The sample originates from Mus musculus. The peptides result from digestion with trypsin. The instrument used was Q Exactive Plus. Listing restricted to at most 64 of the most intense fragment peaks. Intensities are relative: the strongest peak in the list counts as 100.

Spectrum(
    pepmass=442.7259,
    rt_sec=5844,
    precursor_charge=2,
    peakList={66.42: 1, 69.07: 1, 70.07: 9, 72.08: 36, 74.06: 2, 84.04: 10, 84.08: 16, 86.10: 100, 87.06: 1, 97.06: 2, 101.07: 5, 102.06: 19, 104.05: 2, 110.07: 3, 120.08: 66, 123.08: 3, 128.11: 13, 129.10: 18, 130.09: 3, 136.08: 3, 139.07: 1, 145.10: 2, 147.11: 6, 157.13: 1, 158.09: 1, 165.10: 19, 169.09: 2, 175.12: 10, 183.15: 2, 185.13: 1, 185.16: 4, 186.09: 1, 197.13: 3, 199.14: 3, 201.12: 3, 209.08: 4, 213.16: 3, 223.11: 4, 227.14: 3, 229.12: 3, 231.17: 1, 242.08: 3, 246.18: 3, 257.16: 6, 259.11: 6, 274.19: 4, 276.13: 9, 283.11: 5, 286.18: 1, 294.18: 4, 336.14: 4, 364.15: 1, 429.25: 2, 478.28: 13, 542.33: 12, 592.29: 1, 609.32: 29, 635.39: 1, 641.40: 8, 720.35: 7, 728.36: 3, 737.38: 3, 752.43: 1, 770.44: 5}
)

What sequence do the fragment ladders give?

The uncharged mass of the precursor at m/z 442.7259 (2+) is 883.437 Da.

y-ion series, C-terminus onward, starting at 19.018 (water plus a proton):
y1 175.12: +156.10 = R
y2 274.19: +99.07 = V
y4 478.28: +204.09 = a gap consistent with F + G
y5 609.32: +131.04 = M
y6 737.38: +128.06 = Q
MH+ minus the last y ion: 147.06 = F

That gives FQM(204.09 Da)VR; these steps do not settle the rest.

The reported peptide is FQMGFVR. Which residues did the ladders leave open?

204.09 Da is GF, whose residues add up to 204.090.
Total: 883.437 Da calculated, 883.437 Da from the precursor.

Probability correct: 0.99
Annotation:
- Imm-F, 120.08
- Imm-V, 72.08
- y5, 609.32
- y4, 478.28
- y1, 175.12
- Imm-Q-NH3, 84.04
- b2, 276.13
- y6-NH3, 720.35
- y2-NH3, 257.16
- b2-NH3, 259.11
- Imm-Q, 101.07
- internal MGF, 336.14
- y2, 274.19
- y6, 737.38
- Imm-M, 104.05
- y5-NH3, 592.29
- y1-NH3, 158.09